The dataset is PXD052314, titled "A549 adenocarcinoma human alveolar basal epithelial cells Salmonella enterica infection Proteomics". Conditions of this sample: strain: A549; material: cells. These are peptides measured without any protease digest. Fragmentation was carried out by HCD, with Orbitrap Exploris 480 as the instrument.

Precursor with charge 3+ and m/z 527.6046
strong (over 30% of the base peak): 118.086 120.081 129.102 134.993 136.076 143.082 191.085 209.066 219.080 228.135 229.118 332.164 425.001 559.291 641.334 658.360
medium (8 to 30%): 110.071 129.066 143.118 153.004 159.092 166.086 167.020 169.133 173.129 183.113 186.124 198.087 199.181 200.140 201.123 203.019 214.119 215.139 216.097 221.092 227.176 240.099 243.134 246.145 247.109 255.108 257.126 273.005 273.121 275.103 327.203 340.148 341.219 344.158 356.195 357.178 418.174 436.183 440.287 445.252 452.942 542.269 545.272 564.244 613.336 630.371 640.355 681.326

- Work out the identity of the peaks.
    118.086 y1
  246.145 y2
  681.326 y6
  219.080 b2
  332.164 b3
  445.252 b4
  559.291 b5
  658.360 b6
  228.135 y2-H2O
  229.118 y2-NH3
  356.195 y3-H2O
  357.178 y3-NH3
  542.269 b5-NH3
  640.355 b6-H2O
  641.334 b6-NH3
  191.085 a2
  255.108 int(GSQ-H2O)
  273.121 int(GSQ)
  327.203 int(LNV)
  341.219 int(ILN)
  344.158 int(SQQ)
  436.183 int(YGSQ)
  440.287 int(ILNV)
  136.076 immonium Y

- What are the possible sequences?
  #1 SMILNVLEYGSQQV	0.99